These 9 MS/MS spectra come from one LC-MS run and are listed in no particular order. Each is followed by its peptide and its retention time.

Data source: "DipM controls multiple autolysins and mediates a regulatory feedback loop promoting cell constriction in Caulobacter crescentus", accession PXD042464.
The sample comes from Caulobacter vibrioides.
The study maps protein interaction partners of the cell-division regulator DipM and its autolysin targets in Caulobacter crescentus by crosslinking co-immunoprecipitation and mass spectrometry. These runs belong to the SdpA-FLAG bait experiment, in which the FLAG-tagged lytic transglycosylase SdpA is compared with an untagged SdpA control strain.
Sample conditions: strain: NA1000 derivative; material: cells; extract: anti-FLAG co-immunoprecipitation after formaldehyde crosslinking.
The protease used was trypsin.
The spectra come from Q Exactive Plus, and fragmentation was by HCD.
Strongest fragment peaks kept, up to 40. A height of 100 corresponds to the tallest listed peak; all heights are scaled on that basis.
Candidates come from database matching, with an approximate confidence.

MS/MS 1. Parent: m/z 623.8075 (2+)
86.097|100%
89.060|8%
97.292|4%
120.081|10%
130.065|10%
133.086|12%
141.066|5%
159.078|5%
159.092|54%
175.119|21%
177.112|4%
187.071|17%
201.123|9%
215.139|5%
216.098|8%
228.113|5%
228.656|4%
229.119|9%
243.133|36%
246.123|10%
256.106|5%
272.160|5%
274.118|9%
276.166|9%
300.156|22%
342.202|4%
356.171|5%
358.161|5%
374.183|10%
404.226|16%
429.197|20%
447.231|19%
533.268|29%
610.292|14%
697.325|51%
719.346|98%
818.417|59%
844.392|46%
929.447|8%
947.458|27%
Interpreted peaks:
- 175.12: y1
- 276.17: y2
- 404.23: y3
- 533.27: y4
- 719.35: y5
- 818.42: y6
- 947.46: y7
- 187.07: b2
- 300.16: b3
- 429.20: b4
- 929.45: y7-H2O
- 159.08: a2
- 272.16: a3
- 201.12: internal-DL-CO
- 215.14: internal-LE-CO
- 229.12: internal-DL
- 243.13: internal-LE
- 342.20: internal-LEV
- 358.16: internal-DLE
- 86.10: immonium L/I
- 159.09: immonium W
Sequences that fit: {"ADLEVWEQTR": 0.99}
Retention time: 35.6 min

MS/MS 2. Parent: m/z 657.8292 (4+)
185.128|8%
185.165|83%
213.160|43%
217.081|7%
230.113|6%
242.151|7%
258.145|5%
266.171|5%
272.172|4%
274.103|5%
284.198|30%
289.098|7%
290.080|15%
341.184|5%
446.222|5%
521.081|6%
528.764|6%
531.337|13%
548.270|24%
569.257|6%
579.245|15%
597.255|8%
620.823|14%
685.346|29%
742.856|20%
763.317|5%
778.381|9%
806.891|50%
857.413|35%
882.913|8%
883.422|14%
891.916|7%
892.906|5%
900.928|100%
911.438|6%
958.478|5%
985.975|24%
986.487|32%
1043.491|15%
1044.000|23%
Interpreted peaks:
- 531.34: y4
- 266.17: y4^2
- 528.76: y9^2
- 620.82: y11^2
- 685.35: y12^2
- 742.86: y13^2
- 778.38: y14^2
- 806.89: y15^2
- 857.41: y16^2
- 900.93: y17^2
- 985.98: y19^2
- 1043.49: y20^2
- 213.16: b2
- 284.20: b3
- 891.92: y17-H2O^2
- 185.17: a2
- 185.13: internal-IA
- 217.08: internal-TD
- 230.11: internal-AAS
- 258.15: internal-GLS
- 274.10: internal-TDG
- 1044.00: y20^2+i
Sequences that fit: {"VIAASTDGLSTGADEIAHASDDLSRR": 0.99}
Retention time: 41.4 min

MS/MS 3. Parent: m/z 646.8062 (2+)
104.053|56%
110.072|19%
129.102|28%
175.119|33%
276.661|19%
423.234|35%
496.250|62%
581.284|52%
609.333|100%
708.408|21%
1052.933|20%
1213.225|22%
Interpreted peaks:
- 175.12: y1
- 496.25: y4
- 609.33: y5
- 708.41: y6
- 423.23: y7^2
- 581.28: y11^2
- 104.05: immonium M
- 110.07: immonium H
Sequences that fit: {"MGSGDHVIFSSR": 0.99}
Retention time: 21.7 min

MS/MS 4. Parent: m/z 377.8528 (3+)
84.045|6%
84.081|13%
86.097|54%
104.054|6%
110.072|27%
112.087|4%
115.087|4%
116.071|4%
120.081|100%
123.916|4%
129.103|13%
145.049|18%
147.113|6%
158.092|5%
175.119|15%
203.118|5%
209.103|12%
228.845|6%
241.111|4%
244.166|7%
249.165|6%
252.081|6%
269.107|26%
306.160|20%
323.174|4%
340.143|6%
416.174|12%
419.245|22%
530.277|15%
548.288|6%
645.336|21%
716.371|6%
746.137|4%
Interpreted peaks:
- 175.12: y1
- 306.16: y2
- 419.25: y3
- 548.29: y4
- 645.34: y5
- 323.17: y5^2
- 716.37: y6
- 416.17: b3
- 158.09: y1-NH3
- 530.28: y4-H2O
- 209.10: internal-HA
- 241.11: internal-MH-CO
- 269.11: internal-MH
- 340.14: internal-MHA
- 84.05: immonium E-H2O
- 86.10: immonium L/I
- 104.05: immonium M
- 110.07: immonium H
- 112.09: immonium R-NH3
- 120.08: immonium F
Sequences that fit: {"FMHAPELMR": 0.99}
Retention time: 30.5 min

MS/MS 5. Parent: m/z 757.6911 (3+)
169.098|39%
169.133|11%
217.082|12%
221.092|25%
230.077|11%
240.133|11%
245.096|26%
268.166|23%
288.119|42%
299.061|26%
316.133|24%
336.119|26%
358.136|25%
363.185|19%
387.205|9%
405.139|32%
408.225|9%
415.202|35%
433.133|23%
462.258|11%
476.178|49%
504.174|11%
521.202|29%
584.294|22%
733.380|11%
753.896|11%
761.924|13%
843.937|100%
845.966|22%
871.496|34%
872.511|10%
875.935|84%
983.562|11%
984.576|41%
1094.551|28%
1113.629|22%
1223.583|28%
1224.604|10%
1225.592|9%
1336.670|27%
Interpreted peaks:
- 363.19: y3
- 462.26: y4
- 733.38: y6
- 1094.55: y9
- 1223.58: y10
- 1336.67: y11
- 753.90: y13^2
- 875.94: y15^2
- 221.09: b2
- 336.12: b3
- 521.20: b5
- 843.94: y15-CH4SO^2
- 433.13: b4-NH3
- 504.17: b5-NH3
- 316.13: internal-APM[Oxidation]
- 358.14: internal-GDNA
- 415.20: internal-PM[Oxidation]AV
Sequences that fit: {"YGDNAPM[Oxidation]AVIEFVDRDVSEK": 0.99}
Retention time: 56.3 min

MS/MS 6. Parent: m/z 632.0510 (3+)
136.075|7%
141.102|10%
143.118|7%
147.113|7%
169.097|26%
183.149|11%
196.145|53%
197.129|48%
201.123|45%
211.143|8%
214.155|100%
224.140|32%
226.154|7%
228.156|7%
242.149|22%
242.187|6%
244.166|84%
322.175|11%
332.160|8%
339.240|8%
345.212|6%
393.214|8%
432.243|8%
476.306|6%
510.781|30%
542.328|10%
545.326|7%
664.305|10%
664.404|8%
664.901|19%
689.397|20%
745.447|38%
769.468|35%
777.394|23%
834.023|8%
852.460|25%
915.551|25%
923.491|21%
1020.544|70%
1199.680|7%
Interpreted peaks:
- 147.11: y1
- 244.17: y2
- 345.21: y3
- 432.24: y4
- 545.33: y5
- 745.45: y7
- 915.55: y9
- 1199.68: y12
- 664.40: y13^2
- 769.47: y15^2
- 226.15: y2-H2O
- 201.12: a2
- 339.24: internal-LKP
Sequences that fit: {"DLKPIKNGLGISILSTPK": 0.99}
Retention time: 47.6 min

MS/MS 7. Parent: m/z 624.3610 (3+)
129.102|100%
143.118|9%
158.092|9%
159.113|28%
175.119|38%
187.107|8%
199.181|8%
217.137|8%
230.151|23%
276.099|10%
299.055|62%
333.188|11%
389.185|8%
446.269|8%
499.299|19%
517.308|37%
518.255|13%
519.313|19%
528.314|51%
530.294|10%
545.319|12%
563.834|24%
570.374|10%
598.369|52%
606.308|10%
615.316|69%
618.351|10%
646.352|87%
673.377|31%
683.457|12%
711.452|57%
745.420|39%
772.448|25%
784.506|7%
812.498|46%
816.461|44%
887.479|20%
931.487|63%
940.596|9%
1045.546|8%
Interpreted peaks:
- 175.12: y1
- 333.19: y3
- 446.27: y4
- 517.31: y5
- 646.35: y6
- 745.42: y7
- 816.46: y8
- 931.49: y9
- 530.29: y10^2
- 499.30: b4
- 598.37: b5
- 711.45: b6
- 812.50: b7
- 940.60: b8
- 528.31: b9^2
- 563.83: b10^2
- 158.09: y1-NH3
- 519.31: b9-H2O^2
- 570.37: a5
- 683.46: a6
- 784.51: a7
- 230.15: internal-TK
Sequences that fit: {"RQTLVLTKDAVEAISAR": 0.99}
Retention time: 36.8 min

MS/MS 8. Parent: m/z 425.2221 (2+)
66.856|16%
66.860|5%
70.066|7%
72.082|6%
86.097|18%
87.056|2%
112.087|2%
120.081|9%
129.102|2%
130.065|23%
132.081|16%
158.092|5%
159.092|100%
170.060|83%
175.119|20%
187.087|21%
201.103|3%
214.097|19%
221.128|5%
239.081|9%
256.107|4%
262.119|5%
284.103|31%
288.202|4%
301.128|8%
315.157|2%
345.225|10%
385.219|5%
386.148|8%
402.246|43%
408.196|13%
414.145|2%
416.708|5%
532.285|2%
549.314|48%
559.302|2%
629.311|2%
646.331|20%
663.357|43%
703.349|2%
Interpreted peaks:
- 175.12: y1
- 288.20: y2
- 345.23: y3
- 402.25: y4
- 549.31: y5
- 663.36: y6
- 301.13: b2
- 158.09: y1-NH3
- 385.22: y4-NH3
- 532.29: y5-NH3
- 646.33: y6-NH3
- 284.10: b2-NH3
- 416.71: precursor-NH3^2
- 262.12: internal-NF
- 86.10: immonium L/I
- 87.06: immonium N
- 112.09: immonium R-NH3
- 120.08: immonium F
- 159.09: immonium W
Sequences that fit: {"WNFGGLR": 0.99}
Retention time: 40.6 min

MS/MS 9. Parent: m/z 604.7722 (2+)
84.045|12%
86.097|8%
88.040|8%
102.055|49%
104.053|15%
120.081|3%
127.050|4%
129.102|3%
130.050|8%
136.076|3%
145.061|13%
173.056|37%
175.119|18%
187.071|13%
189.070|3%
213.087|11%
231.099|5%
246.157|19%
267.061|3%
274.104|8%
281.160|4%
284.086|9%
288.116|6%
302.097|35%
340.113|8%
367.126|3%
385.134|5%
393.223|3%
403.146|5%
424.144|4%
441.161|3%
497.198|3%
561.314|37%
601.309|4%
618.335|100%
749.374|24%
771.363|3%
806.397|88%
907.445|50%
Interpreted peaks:
- 175.12: y1
- 246.16: y2
- 393.22: y3
- 561.31: y5
- 618.34: y6
- 749.37: y7
- 806.40: y8
- 907.45: y9
- 173.06: b2
- 302.10: b3
- 403.15: b4
- 601.31: y6-NH3
- 284.09: b3-H2O
- 385.13: b4-H2O
- 88.04: a1
- 145.06: a2
- 274.10: a3
- 187.07: internal-GE
- 189.07: internal-GM
- 213.09: internal-ET-H2O
- 231.10: internal-ET
- 288.12: internal-GET
- 84.05: immonium E-H2O
- 102.06: immonium E
- 104.05: immonium M
- 120.08: immonium F
Sequences that fit: {"DGETGMGPAFAR": 0.99}
Retention time: 26.8 min